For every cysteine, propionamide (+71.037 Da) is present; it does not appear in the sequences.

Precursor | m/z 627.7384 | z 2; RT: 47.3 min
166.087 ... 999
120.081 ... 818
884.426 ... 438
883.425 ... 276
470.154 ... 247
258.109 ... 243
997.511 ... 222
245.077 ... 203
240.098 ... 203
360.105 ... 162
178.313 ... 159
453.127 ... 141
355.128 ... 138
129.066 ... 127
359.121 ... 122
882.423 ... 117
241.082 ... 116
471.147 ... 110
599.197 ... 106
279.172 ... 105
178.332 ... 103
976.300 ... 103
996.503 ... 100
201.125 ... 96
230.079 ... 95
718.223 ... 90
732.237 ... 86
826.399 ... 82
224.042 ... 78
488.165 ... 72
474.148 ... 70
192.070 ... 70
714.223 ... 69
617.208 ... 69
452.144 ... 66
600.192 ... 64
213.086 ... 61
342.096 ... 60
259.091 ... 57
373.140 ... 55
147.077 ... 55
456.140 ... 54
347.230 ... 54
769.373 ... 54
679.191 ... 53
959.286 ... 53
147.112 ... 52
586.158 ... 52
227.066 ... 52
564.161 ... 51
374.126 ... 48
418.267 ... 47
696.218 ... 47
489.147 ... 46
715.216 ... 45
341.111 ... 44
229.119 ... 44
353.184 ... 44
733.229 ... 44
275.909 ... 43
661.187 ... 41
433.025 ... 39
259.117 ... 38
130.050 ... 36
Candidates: {"EENDEDEDLF": "99%"}
Modifications: none | Chemical formula: C51H71N11O26 | Calculated monoisotopic mass: 1253.4572 Da | Backbone bonds with an ion: 7 of 9 | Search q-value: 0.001 | Specificity: one end was not made by the enzyme
Assigned peaks: 120.081 imm. F | 166.087 y1 | 201.125 internal-DL-28 | 227.066 internal-DE-18 | 229.119 internal-DL | 230.079 internal-ND | 241.082 b2-18 | 245.077 internal-DE | 259.091 b2 | 279.172 y2 | 341.111 internal-END-18 | 342.096 internal-DED-18 | 355.128 b3-18 | 359.121 internal-END | 360.105 internal-DED | 373.140 b3 | 470.154 b4-18 | 474.148 internal-NDED | 488.165 b4 | 489.147 internal-DEDE | 599.197 b5-18 | 617.208 b5 | 714.223 b6-18 | 715.216 b6-17 | 732.237 b6 | 959.286 b8-17 | 976.300 b8

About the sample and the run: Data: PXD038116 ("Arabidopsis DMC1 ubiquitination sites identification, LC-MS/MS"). Enzymatic digestion was performed using trypsin. The data come from Orbitrap Fusion Lumos.